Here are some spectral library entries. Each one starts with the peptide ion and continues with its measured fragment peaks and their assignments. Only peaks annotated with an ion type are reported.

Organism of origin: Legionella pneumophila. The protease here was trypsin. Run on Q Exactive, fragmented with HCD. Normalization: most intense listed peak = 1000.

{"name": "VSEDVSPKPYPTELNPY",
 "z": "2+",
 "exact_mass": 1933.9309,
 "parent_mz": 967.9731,
 "peak_list": [[279.134, 1000, "y(2)"], [243.134, 115, "int. EL"], [1656.815, 104, "b(15)"], [431.177, 81, "b(4)"], [393.176, 60, "y(3)"], [215.139, 51, "int. EL-CO"], [136.076, 50, "immonium Y"], [1102.541, 49, "b(10)"], [187.108, 41, "b(2)"], [226.155, 41, "int. PK"], [332.109, 38, "int. SED"], [530.246, 37, "b(5)"], [212.103, 36, "int. NP"], [376.150, 35, "y(3)-NH3"], [502.251, 20, "a(5)"], [1318.666, 18, "y(11)"], [1429.683, 17, "b(13)"], [357.177, 17, "int. ELN"], [316.151, 17, "b(3)"], [169.097, 15, "b(2)-H2O"], [325.187, 15, "int. LNP"], [815.392, 15, "y(7)-H2O"], [403.182, 14, "a(4)"], [512.234, 14, "b(5)-H2O"], [328.151, 14, "int. PTE"], [310.140, 13, "int. PTE-H2O"], [701.349, 13, "int. PYPTEL"], [313.187, 13, "int. SPK"], [555.276, 13, "int. PTELN"], [486.272, 13, "int. PKPY"], [1542.772, 12, "b(14)"], [375.167, 12, "y(3)-H2O"], [199.108, 11, "int. PT"], [182.082, 11, "y(1)"], [1639.792, 11, "b(15)-NH3"], [102.056, 11, "immonium E"], [617.278, 10, "b(6)"], [1301.644, 10, "y(11)-NH3"]]}
Conf.: 99%

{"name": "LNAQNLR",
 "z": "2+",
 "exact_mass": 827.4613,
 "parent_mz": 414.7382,
 "peak_list": [[601.342, 1000, "y(5)"], [715.385, 682, "y(6)"], [228.134, 308, "b(2)"], [402.246, 305, "y(3)"], [530.305, 278, "y(4)"], [175.119, 259, "y(1)"], [698.359, 241, "y(6)-NH3"], [211.108, 171, "b(2)-NH3"], [299.171, 142, "b(3)"], [200.140, 123, "a(2)"], [288.203, 85, "y(2)"], [158.093, 72, "y(1)-NH3"], [385.220, 60, "y(3)-NH3"], [513.279, 59, "y(4)-NH3"], [101.071, 47, "immonium Q"], [314.146, 40, "int. NAQ"], [200.103, 37, "int. AQ"], [186.087, 35, "int. NA"], [584.316, 32, "y(5)-NH3"], [282.145, 27, "b(3)-NH3"]]}
Conf.: 99%

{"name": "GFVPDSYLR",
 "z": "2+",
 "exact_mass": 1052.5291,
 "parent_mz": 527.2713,
 "peak_list": [[750.378, 1000, "y(6)"], [205.097, 473, "b(2)"], [177.102, 389, "a(2)"], [538.299, 347, "y(4)"], [375.693, 272, "y(6)++"], [120.081, 224, "immonium F"], [653.326, 166, "y(5)"], [175.119, 77, "y(1)"], [849.447, 54, "y(7)"], [136.076, 52, "immonium Y"], [213.087, 50, "int. PD"], [304.165, 46, "b(3)"], [185.092, 38, "int. PD-CO"], [288.203, 25, "y(2)"], [733.349, 24, "y(6)-NH3"], [300.119, 23, "int. PDS"], [463.181, 23, "int. PDSY"], [366.688, 19, "y(6)-H2O++"], [197.129, 16, "int. VP"], [187.087, 16, "b(2)-H2O"], [451.266, 16, "y(3)"], [271.176, 14, "y(2)-NH3"], [732.369, 14, "y(6)-H2O"], [576.266, 11, "int. PDSYL"], [169.134, 11, "int. VP-CO"]]}
Conf.: 99%

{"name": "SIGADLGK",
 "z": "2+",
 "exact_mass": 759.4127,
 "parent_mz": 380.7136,
 "peak_list": [[173.129, 1000, "a(2)"], [560.304, 569, "y(6)"], [204.134, 155, "y(2)"], [129.102, 130, "y(1)-H2O"], [317.218, 121, "y(3)"], [201.123, 96, "b(2)"], [244.093, 91, "int. GAD"], [147.113, 43, "y(1)"], [432.245, 42, "y(4)"], [101.071, 39, "int. GA-CO"], [329.182, 34, "b(4)"], [186.124, 30, "y(2)-H2O"], [129.066, 29, "int. GA"], [130.086, 23, "y(1)-NH3"], [357.177, 20, "int. IGAD"], [542.293, 17, "y(6)-H2O"], [503.283, 16, "y(5)"], [258.145, 13, "b(3)"]]}
Conf.: 99%

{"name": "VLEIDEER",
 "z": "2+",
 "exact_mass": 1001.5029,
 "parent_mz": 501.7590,
 "peak_list": [[790.359, 1000, "y(6)"], [185.165, 975, "a(2)"], [213.160, 404, "b(2)"], [661.316, 398, "y(5)"], [548.232, 220, "y(4)"], [903.443, 212, "y(7)"], [304.162, 162, "y(2)"], [433.204, 150, "y(3)"], [175.119, 135, "y(1)"], [772.348, 127, "y(6)-H2O"], [243.134, 104, "int. LE"], [215.139, 94, "int. LE-CO"], [342.203, 82, "b(3)"], [102.056, 38, "immonium E"], [225.123, 25, "int. LE-H2O"], [245.077, 24, "int. DE"], [229.119, 24, "int. ID"], [415.193, 18, "y(3)-H2O"], [201.124, 17, "int. ID-CO"], [531.205, 16, "y(4)-NH3"], [259.093, 15, "int. EE"], [314.208, 14, "a(3)"], [158.093, 13, "y(1)-NH3"], [241.081, 12, "int. EE-H2O"]]}
Conf.: 99%

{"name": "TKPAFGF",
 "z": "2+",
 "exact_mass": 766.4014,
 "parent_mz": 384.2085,
 "peak_list": [[120.081, 1000, "immonium F"], [166.086, 666, "y(1)"], [223.108, 332, "y(2)"], [316.166, 289, "int. PAF"], [538.266, 195, "y(5)"], [373.187, 149, "int. PAFG"], [370.176, 137, "y(3)"], [230.150, 113, "b(2)"], [205.097, 106, "y(2)-H2O"], [212.140, 93, "b(2)-H2O"], [666.361, 66, "y(6)"], [602.330, 42, "b(6)"], [444.261, 17, "int. KPAF"], [297.192, 16, "int. KPA"], [213.124, 15, "b(2)-NH3"], [381.213, 14, "b(4)-NH3"]]}
Conf.: 95%